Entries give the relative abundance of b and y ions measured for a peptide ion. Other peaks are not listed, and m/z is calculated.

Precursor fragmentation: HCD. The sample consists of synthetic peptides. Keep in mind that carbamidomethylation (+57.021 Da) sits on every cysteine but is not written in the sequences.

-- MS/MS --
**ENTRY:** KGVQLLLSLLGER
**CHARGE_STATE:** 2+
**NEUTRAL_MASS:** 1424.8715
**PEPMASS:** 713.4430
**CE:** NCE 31
| Ion m/z | rel. int. | Annotation |
| ----- | ----- | ----- |
| 175.119 | 36 | y1 |
| 186.124 | 12 | b2 |
| 285.192 | 29 | b3 |
| 361.183 | 25 | y3 |
| 413.251 | 10 | b4 |
| 474.267 | 17 | y4 |
| 526.335 | 31 | b5 |
| 587.351 | 17 | y5 |
| 639.419 | 33 | b6 |
| 674.383 | 72 | y6 |
| 752.503 | 22 | b7 |
| 787.467 | 96 | y7 |
| 839.535 | 5 | b8 |
| 900.551 | 100 | y8 |
| 952.619 | 4 | b9 |
| 1013.635 | 68 | y9 |
| 1065.703 | 4 | b10 |
| 1141.694 | 50 | y10 |
| 1240.762 | 13 | y11 |
| 1251.767 | 4 | b12 |
| 1297.784 | 47 | y12 |

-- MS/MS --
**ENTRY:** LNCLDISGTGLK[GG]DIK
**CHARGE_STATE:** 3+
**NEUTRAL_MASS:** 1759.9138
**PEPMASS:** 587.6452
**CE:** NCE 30
| Ion m/z | rel. int. | Annotation |
| ----- | ----- | ----- |
| 147.113 | 46 | y1 |
| 228.134 | 70 | b2 |
| 260.197 | 100 | y2 |
| 365.727 | 8 | y5^2+ |
| 375.224 | 29 | y3 |
| 388.165 | 52 | b3 |
| 394.237 | 14 | y6^2+ |
| 444.761 | 17 | y7^2+ |
| 473.272 | 14 | y8^2+ |
| 501.249 | 8 | b4 |
| 516.788 | 24 | y9^2+ |
| 573.330 | 12 | y10^2+ |
| 616.276 | 62 | b5 |
| 617.362 | 55 | y4 |
| 630.843 | 17 | y11^2+ |
| 687.385 | 15 | y12^2+ |
| 729.360 | 14 | b6 |
| 730.446 | 25 | y5 |
| 751.369 | 3 | b13^2+ |
| 767.401 | 25 | y13^2+ |
| 787.467 | 96 | y6 |
| 816.392 | 9 | b7 |
| 824.422 | 17 | y14^2+ |
| 873.413 | 3 | b8 |
| 888.515 | 29 | y7 |
| 945.536 | 68 | y8 |
| 1032.568 | 89 | y9 |
| 1145.652 | 15 | y10 |
| 1260.679 | 21 | y11 |
| 1373.763 | 4 | y12 |

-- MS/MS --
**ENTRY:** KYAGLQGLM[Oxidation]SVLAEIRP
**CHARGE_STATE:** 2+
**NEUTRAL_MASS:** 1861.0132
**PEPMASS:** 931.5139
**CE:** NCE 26
| Ion m/z | rel. int. | Annotation |
| ----- | ----- | ----- |
| 272.172 | 42 | y2 |
| 292.166 | 17 | b2 |
| 363.203 | 25 | b3 |
| 385.256 | 100 | y3 |
| 514.298 | 42 | y4 |
| 533.308 | 58 | b5 |
| 585.336 | 33 | y5 |
| 661.367 | 42 | b6 |
| 665.363 | 17 | y12^2+ |
| 698.420 | 50 | y6 |
| 785.935 | 33 | y15^2+ |
| 831.472 | 33 | b8 |
| 867.466 | 42 | y16^2+ |
| 873.982 | 92 | b16^2+ |
| 884.520 | 33 | y8 |
| 1031.555 | 42 | y9 |
| 1164.608 | 17 | b11 |
| 1201.661 | 67 | y11 |
| 1277.692 | 17 | b12 |
| 1329.719 | 33 | y12 |
| 1477.772 | 17 | b14 |

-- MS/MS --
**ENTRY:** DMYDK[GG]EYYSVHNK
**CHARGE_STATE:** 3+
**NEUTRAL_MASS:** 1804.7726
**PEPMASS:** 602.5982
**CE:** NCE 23
| Ion m/z | rel. int. | Annotation |
| ----- | ----- | ----- |
| 147.113 | 2 | y1 |
| 247.075 | 16 | b2 |
| 261.156 | 3 | y2 |
| 292.661 | 3 | y5^2+ |
| 374.193 | 3 | y6^2+ |
| 398.215 | 4 | y3 |
| 410.138 | 2 | b3 |
| 455.725 | 4 | y7^2+ |
| 497.283 | 3 | y4 |
| 520.246 | 1 | y8^2+ |
| 525.165 | 1 | b4 |
| 584.315 | 14 | y5 |
| 641.315 | 9 | y9^2+ |
| 698.828 | 23 | y10^2+ |
| 747.378 | 9 | y6 |
| 773.319 | 2 | b11^2+ |
| 780.360 | 100 | y11^2+ |
| 845.880 | 3 | y12^2+ |
| 896.345 | 5 | b6 |
| 910.442 | 4 | y7 |
| 1059.409 | 4 | b7 |

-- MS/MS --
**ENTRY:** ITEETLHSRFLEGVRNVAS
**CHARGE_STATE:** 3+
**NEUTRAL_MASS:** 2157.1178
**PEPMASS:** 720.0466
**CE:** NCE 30
| Ion m/z | rel. int. | Annotation |
| ----- | ----- | ----- |
| 106.050 | 5 | y1 |
| 215.139 | 24 | b2 |
| 574.272 | 3 | b5 |
| 607.812 | 8 | b10^2+ |
| 624.346 | 5 | y11^2+ |
| 664.354 | 5 | b11^2+ |
| 667.862 | 32 | y12^2+ |
| 687.356 | 5 | b6 |
| 702.389 | 19 | y7 |
| 736.392 | 47 | y13^2+ |
| 792.934 | 34 | y14^2+ |
| 831.432 | 10 | y8 |
| 843.458 | 52 | y15^2+ |
| 907.979 | 60 | y16^2+ |
| 972.500 | 100 | y17^2+ |
| 991.526 | 5 | b17^2+ |
| 1023.024 | 66 | y18^2+ |

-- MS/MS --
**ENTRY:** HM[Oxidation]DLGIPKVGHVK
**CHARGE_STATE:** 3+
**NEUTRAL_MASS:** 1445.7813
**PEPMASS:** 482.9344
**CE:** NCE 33
| Ion m/z | rel. int. | Annotation |
| ----- | ----- | ----- |
| 147.113 | 36 | y1 |
| 246.181 | 17 | y2 |
| 285.102 | 18 | b2 |
| 285.621 | 2 | b5^2+ |
| 334.216 | 7 | y6^2+ |
| 382.742 | 85 | y7^2+ |
| 383.240 | 35 | y3 |
| 400.129 | 15 | b3 |
| 440.262 | 25 | y4 |
| 513.213 | 10 | b4 |
| 524.337 | 2 | y10^2+ |
| 539.330 | 65 | y5 |
| 570.234 | 100 | b5 |
| 601.311 | 18 | b11^2+ |
| 650.845 | 5 | b12^2+ |
| 667.425 | 36 | y6 |
| 683.318 | 40 | b6 |
| 764.478 | 89 | y7 |
| 934.583 | 4 | y9 |